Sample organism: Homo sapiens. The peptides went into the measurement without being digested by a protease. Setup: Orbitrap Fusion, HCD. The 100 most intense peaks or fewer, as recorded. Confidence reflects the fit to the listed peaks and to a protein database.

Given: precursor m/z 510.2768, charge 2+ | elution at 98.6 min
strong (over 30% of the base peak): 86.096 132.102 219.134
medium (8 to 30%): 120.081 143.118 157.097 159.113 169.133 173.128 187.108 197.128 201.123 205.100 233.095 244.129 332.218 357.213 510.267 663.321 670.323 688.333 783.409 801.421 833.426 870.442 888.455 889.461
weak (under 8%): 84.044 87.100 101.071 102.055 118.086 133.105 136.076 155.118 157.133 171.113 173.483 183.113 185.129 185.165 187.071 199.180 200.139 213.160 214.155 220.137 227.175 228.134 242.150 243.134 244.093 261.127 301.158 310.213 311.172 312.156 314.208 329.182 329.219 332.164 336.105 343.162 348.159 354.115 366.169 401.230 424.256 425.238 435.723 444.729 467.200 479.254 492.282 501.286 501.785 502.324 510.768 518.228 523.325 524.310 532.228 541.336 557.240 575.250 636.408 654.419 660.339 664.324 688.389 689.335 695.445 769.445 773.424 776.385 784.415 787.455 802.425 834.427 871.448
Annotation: 84.044 = imm. E-H2O; 86.096 = imm. L/I; 87.100 = imm. L/I iso1; 102.055 = imm. E; 132.102 = y1; 133.105 = y1 iso1; 143.118 = internal-GI-CO; 157.097 = internal-VG; 171.113 = internal-GI; 187.071 = internal-GE; 199.180 = internal-IL-CO; 201.123 = y2-H2O; 205.100 = a2; 219.134 = y2; 220.137 = y2 iso1; 227.175 = internal-IL; 233.095 = b2; 244.093 = internal-GEG; 314.208 = y3-H2O; 332.164 = b3; 332.218 = y3; 343.162 = internal-VGEG; 502.324 = y5; 518.228 = b5; 557.240 = b6-H2O; 575.250 = b6; 660.339 = a7; 670.323 = b7-H2O; 688.333 = b7; 688.389 = y7; 689.335 = b7 iso1; 769.445 = y8-H2O; 773.424 = a8; 783.409 = b8-H2O; 784.415 = b8-H2O iso1; 787.455 = y8; 801.421 = b8; 802.425 = b8 iso1; 870.442 = b9-H2O; 871.448 = b9-H2O iso1; 888.455 = b9; 889.461 = b9 iso1
Leading candidate: TMVGEGILSL [very high]
Modified residues: none
Calculated monoisotopic mass: 1018.5369 Da
Share of listed intensity explained: 59%
Backbone bonds with an ion: 7 of 9
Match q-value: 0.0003
Taxon: Homo sapiens